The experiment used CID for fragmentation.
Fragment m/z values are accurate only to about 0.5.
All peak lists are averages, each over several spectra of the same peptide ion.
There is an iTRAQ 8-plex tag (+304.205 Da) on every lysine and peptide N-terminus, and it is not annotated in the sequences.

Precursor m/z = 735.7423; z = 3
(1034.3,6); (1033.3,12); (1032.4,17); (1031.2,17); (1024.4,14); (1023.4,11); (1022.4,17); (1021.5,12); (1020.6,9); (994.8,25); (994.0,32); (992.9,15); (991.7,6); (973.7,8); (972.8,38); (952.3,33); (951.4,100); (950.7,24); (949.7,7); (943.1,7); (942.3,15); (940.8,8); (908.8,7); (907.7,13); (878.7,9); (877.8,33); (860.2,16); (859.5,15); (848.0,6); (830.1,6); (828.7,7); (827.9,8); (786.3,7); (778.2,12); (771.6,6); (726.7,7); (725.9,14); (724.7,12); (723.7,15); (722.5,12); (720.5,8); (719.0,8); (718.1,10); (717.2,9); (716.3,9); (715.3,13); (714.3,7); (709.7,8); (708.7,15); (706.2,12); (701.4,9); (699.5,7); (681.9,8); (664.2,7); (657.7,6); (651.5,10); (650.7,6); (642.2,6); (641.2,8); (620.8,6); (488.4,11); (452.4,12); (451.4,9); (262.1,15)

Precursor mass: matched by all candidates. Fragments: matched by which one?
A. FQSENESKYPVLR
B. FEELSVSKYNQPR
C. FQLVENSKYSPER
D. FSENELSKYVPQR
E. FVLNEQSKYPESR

Which one? E, FVLNEQSKYPESR.

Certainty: confident
Identified fragments:
262.1: y2
452.4: b1
488.4: y4
651.5: y5
771.6: y10²⁺
778.2: b8²⁺
827.9: y11²⁺
859.5: b9²⁺
877.8: y12²⁺
907.7: b5
908.8: b5 iso1
972.8: b11²⁺